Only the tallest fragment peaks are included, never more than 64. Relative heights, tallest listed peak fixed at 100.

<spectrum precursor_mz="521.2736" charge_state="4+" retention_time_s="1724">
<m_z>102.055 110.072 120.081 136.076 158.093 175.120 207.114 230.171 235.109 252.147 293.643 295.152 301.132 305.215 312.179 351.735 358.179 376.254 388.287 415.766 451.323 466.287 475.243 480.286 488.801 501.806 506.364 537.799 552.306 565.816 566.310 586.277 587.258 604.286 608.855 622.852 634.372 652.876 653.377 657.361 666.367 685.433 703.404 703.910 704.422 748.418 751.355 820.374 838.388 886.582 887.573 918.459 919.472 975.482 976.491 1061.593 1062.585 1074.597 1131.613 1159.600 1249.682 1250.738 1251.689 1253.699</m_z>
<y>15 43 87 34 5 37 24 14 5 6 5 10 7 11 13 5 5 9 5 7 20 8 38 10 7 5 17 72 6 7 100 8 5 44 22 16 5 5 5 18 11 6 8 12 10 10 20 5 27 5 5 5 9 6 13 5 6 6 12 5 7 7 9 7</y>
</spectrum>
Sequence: [+304.2071]-RLQQEDGISFEYHR
P(correct): 0.99
Other contenders: none
PTMs: a TMTpro tag on the N-terminus | Calculated monoisotopic mass: 2081.0615 Da | Intensity explained: 72% | Bonds covered: 11 of 13 | Protein match: Carboxypeptidase E (Cpe, Q00493) | Protein's organism: Mus musculus | Residues the ladder does not order: R1-Q3
Identified fragments: y1 175.120 | y2 312.179 | y3 475.243 | y4 604.286 | y5 751.355 | y6 838.388 | b3^2 351.735 | b4^2 415.766 | b5^2 480.286 | b6 1074.597 | b6^2 537.799 | b7 1131.613 | b7^2 566.310 | b8^2 622.852 | b9^2 666.367 | y1-NH3 158.093 | y2-NH3 295.152 | y4-H2O 586.277 | y4-NH3 587.258 | y4-H2O^2 293.643 | y6-H2O 820.374 | b3-NH3 685.433 | b9-H2O^2 657.361 | int(SF-CO) 207.114 | int(SF) 235.109 | int(YH) 301.132 | E immonium 102.055 | H immonium 110.072 | F immonium 120.081 | Y immonium 136.076 | cleaved tag 305.215

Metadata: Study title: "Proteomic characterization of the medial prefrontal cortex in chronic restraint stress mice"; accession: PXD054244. Sample: Mus musculus. Recorded for this sample: material: medial prefrontal cortex. The protease here was trypsin. Which instrument? Orbitrap Fusion Lumos.